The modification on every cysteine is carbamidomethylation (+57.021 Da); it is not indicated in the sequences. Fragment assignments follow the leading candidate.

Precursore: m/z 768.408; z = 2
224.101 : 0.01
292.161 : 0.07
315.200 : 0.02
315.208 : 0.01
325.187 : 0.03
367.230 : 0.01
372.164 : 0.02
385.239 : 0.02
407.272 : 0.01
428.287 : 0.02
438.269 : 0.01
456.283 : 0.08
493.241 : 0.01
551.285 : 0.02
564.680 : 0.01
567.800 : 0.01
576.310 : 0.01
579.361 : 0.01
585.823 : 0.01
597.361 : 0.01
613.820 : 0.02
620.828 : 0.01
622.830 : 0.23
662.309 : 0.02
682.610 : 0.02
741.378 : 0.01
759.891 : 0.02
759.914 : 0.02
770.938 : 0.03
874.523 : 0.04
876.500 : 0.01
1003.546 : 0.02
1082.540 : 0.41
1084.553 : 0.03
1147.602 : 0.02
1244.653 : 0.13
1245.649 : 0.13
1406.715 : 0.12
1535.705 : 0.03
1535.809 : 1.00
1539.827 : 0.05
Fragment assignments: 551.29 (y5), 1003.55 (y9), 1147.60 (y11), 1244.65 (y12), 622.83 (y12^2), 292.16 (b2), 662.31 (b6), 613.82 (y12-H2O^2), 620.83 (b12-H2O^2), 759.89 (prec-NH3^2), 1535.81 (prec), 597.36 (int PLLTTA), 1245.65 (y12 iso1)
Proposed peptides:
- KYPGSEPLLTTAMK, probability 75%

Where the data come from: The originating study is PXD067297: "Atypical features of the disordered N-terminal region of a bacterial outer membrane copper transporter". This sample is of Caulobacter vibrioides NA1000 origin. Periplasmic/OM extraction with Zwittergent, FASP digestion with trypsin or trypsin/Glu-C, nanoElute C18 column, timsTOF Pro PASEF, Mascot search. Recorded for this sample: strain: NA1000; medium: PYE. Digested with trypsin. Instrument = timsTOF Pro.